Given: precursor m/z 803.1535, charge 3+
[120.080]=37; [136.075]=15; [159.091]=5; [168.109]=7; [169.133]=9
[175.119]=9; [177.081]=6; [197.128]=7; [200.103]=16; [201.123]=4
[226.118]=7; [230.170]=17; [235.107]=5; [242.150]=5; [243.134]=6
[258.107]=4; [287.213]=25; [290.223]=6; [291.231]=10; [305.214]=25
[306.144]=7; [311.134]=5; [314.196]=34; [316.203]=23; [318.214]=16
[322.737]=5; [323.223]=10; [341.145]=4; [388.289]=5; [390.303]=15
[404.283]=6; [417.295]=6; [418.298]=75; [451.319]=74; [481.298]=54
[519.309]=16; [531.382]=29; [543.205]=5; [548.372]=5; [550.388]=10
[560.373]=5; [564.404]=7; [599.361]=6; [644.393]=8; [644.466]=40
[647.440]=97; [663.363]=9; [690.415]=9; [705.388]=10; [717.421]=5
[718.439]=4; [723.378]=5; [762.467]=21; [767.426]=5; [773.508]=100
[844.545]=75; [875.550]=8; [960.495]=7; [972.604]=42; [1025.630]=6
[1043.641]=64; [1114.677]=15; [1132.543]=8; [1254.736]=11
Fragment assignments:
451.319	y1 +K(+304.21)
550.388	y2 +V
647.440	y3 +P
762.467	y4 +D
875.550	y5 +L
418.298	b1 +(+304.21)-L
531.382	b2 +L
644.466	b3 +L
773.508	b4 +E
844.545	b5 +A
972.604	b6 +Q
1043.641	b7 +A
1114.677	b8 +A
1025.630	b7-H2O
1254.736	b10-H2O
390.303	a1
169.133	internal PV-CO
197.128	internal PV
200.103	internal AQ
243.134	internal LE
306.144	internal TGF
120.080	imm(F)
305.214	tag ion
Shortlist:
#1 (+304.21)-LLLEAQAATGFLLDPVK(+304.21) (confidence 99%)
Modified residues: a TMTpro tag on the N-terminus and a TMTpro tag on K17 | Molecular formula: C100[13C]14H189N21[15N]4O30 | Monoisotopic mass: 2406.4383 Da | Precursor mass error: +0.1 ppm | Intensity explained: 66% | Cleavages seen: 13 of 16 | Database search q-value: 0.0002 | Protein match: Plectin (Plec, Q9QXS1) | Residues: 3866-3882 | Protein's organism: Mus musculus | Precursor neutral mass: 2406.439 Da

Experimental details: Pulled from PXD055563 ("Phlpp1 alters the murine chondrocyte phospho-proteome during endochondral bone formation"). The specimen is from Mus musculus. Conditions of this sample: material: chondrocytes; extract: total protein (unenriched); fraction: 07. Proteolysis was carried out with trypsin. Mass spectrometer: Orbitrap Fusion Lumos.